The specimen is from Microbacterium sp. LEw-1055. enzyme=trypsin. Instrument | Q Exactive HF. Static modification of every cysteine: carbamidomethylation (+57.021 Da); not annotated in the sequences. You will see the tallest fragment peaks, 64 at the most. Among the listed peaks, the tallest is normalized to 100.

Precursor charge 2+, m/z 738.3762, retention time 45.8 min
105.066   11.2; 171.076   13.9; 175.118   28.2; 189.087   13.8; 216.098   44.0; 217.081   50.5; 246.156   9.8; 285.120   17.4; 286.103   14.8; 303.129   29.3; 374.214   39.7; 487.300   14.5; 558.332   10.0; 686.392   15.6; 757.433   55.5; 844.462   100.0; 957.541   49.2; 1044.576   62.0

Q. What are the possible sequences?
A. TDSQSLSAQAIGAAR
P(correct): 99%
Could also be: nothing close

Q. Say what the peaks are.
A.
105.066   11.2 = ?; 171.076   13.9 = ?; 175.118   28.2 = y1; 189.087   13.8 = a2; 216.098   44.0 = int. SQ; 217.081   50.5 = b2; 246.156   9.8 = y2; 285.120   17.4 = int. SQS-H2O; 286.103   14.8 = b3-H2O; 303.129   29.3 = int. SQS; 374.214   39.7 = y4; 487.300   14.5 = y5; 558.332   10.0 = y6; 686.392   15.6 = y7; 757.433   55.5 = y8; 844.462   100.0 = y9; 957.541   49.2 = y10; 1044.576   62.0 = y11

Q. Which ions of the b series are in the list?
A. b2.

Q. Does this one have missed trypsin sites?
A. None present.

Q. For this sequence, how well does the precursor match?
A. The mass error is +0.2 ppm, as the calculated m/z is 738.3761.

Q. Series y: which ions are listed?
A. y1, y2, y4, y5, y6, y7, y8, y9, y10 and y11.